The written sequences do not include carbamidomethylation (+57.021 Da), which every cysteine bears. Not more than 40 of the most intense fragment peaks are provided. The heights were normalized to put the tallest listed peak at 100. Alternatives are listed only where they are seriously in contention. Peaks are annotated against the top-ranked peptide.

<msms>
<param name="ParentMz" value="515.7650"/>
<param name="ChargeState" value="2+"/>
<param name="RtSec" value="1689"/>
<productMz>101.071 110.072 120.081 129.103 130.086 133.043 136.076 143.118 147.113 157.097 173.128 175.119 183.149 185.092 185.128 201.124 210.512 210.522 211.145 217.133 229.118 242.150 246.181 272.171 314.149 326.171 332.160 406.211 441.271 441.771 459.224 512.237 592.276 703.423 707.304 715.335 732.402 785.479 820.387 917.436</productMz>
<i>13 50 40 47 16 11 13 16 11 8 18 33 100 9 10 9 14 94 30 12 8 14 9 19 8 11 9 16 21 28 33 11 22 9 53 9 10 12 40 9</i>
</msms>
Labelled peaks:
* 129.103 = y1-H2O
* 130.086 = y1-NH3
* 133.043 = imm C(cam)
* 147.113 = y1
* 183.149 = a2
* 211.145 = b2
* 246.181 = y2
* 326.171 = int PID
* 406.211 = y3
* 459.224 = y8^2
* 512.237 = int PIDAD
* 592.276 = y5
* 707.304 = y6
* 820.387 = y7
* 917.436 = y8
Proposed sequence: LPIDADCVK (confidence 0.99)
Modified residues: only the fixed ones
Chemical formula: C44H75N11O15S
Error: -1.0 ppm
Intensity explained: 46%
Cleavages seen: 7 of 8
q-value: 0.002

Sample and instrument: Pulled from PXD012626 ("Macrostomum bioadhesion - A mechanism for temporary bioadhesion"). Source species: Macrostomum lignano. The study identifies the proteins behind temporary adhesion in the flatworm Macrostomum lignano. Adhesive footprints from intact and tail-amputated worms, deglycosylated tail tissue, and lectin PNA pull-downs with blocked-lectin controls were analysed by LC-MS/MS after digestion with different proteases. Recorded for this sample: strain: DV1. Peptides were produced with trypsin as the protease. The instrument in this experiment was Q Exactive; ions were fragmented by HCD.